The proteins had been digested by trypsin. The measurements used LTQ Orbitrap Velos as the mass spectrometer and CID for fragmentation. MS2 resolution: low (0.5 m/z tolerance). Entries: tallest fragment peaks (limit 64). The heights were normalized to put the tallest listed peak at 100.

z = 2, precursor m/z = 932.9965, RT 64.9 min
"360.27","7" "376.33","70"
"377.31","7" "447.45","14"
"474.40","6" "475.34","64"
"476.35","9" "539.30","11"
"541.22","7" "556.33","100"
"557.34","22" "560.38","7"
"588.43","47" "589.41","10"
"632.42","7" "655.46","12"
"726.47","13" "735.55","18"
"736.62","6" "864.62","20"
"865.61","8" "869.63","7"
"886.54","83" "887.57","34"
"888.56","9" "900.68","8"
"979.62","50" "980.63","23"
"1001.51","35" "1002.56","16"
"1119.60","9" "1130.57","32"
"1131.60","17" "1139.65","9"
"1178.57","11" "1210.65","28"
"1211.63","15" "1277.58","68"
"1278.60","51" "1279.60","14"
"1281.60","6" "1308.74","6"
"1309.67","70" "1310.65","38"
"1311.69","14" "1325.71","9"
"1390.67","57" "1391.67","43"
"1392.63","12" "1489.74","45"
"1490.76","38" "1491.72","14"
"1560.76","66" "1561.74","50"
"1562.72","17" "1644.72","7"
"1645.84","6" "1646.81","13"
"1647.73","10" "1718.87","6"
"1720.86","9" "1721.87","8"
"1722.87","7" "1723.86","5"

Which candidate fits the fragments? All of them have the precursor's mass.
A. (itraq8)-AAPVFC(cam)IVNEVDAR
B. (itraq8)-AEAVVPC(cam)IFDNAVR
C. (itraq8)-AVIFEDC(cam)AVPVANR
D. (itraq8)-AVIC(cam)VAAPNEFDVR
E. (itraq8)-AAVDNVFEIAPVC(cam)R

Which one? C, (itraq8)-AVIFEDC(cam)AVPVANR. Matched b and y fragment ions: 4 for A, 2 for B, 19 for C, 7 for D and 3 for E.

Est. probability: 0.99
Fragment annotation: 360.27 y3, 556.33 y5, 655.46 y6, 726.47 y7, 886.54 y8, 1001.51 y9, 1130.57 y10, 1277.58 y11, 1390.67 y12, 1489.74 y13, 376.33 b1, 475.34 b2, 588.43 b3, 735.55 b4, 864.62 b5, 979.62 b6, 1139.65 b7, 1210.65 b8, 1309.67 b9, 539.30 y5-NH3, 447.45 a2, 560.38 a3, 377.31 b1 isotope, 476.35 b2 isotope, 557.34 y5 isotope, 589.41 b3 isotope, 736.62 b4 isotope, 865.61 b5 isotope, 887.57 y8 isotope, 980.63 b6 isotope, 1002.56 y9 isotope, 1131.60 y10 isotope, 1211.63 b8 isotope, 1278.60 y11 isotope, 1310.65 b9 isotope, 1391.67 y12 isotope, 1490.76 y13 isotope